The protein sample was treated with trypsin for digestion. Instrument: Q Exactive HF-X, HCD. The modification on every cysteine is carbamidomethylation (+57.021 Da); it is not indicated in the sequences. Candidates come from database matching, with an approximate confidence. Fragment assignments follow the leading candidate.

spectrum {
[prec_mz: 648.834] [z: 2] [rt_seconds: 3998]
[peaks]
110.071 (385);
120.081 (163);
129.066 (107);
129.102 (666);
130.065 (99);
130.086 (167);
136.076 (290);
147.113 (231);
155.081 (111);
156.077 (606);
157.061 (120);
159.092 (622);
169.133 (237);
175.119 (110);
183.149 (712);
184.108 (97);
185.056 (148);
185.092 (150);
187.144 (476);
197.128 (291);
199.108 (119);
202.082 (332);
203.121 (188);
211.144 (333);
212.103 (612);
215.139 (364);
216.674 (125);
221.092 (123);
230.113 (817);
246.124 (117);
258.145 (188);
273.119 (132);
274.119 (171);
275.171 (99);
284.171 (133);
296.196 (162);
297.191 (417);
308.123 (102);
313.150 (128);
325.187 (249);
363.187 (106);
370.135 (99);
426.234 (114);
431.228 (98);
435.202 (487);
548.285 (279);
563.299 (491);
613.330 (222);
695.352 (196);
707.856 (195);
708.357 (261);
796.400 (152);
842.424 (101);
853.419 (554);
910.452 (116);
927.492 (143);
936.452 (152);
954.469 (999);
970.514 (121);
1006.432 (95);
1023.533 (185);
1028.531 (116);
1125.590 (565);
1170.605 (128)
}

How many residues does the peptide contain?
12 residues in total.

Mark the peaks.
147.113 y1 +K | 275.171 y2 +Q | 435.202 y3 +C | 548.285 y4 +L | 695.352 y5 +F | 796.400 y6 +T | 853.419 y7 +G | 954.469 y8 +T | 129.066 b2 +GA | 230.113 b3 +T | 129.102 y1-H2O | 130.086 y1-NH3 | 258.145 y2-NH3 | 936.452 y8-H2O | 212.103 b3-H2O | 325.187 b4-H2O | 426.234 b5-H2O | 120.081 imm. F

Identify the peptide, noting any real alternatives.
- GATITGTFLCQK [99%]

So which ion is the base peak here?
Assignment for m/z 954.469: y8, i.e. the last 8 residues (TGTFLCQK), charge 1+.

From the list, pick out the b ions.
b2 and b3.